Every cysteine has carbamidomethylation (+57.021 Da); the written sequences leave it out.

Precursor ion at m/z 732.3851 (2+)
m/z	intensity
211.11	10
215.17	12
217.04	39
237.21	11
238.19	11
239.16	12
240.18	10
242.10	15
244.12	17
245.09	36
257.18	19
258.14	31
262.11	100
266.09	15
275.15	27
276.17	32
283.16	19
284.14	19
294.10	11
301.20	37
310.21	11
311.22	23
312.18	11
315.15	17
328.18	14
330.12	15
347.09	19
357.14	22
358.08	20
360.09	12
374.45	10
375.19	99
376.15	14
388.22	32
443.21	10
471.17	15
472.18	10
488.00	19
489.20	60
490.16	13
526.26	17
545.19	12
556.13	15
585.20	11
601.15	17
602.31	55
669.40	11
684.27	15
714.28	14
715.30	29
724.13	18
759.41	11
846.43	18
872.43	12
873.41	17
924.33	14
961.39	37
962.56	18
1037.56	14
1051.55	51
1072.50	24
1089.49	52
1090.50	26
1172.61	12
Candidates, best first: {"M(+15.99)NIQDMILTLQK": 0.99}
Modified residues: oxidation on M1 | Monoisotopic mass: 1462.7524 Da | Share of listed intensity explained: 50% | Backbone bonds with an ion: 9 of 11 | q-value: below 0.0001 | Observed mass: 1462.756 Da | Residues the ladder does not order: M1-N2, Q11-K12
Assignments:
  245.09 b2-NH3
  257.18 y2-H2O
  262.11 b2
  275.15 y2
  347.09 a3
  357.14 b3-H2O
  375.19 b3
  376.15 b3 isotope
  388.22 y3
  489.20 y4
  490.16 y4 isotope
  545.19 y9 2+
  601.15 b5-NH3
  602.31 y5
  715.30 y6
  846.43 y7
  961.39 y8
  962.56 y8 isotope
  1072.50 y9-NH3
  1089.49 y9
  1090.50 y9 isotope

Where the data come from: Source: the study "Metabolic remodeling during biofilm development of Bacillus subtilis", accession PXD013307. The sample originates from Bacillus subtilis subsp. subtilis NCIB 3610 = ATCC 6051 = DSM 10. The sample: strain: NCIB 3610; material: pellicle biofilm cells; time: 28 h. Enzymatic digestion was performed using trypsin. The technique used to fragment the peptides was HCD. Expect fragment mass errors of up to 0.5 m/z.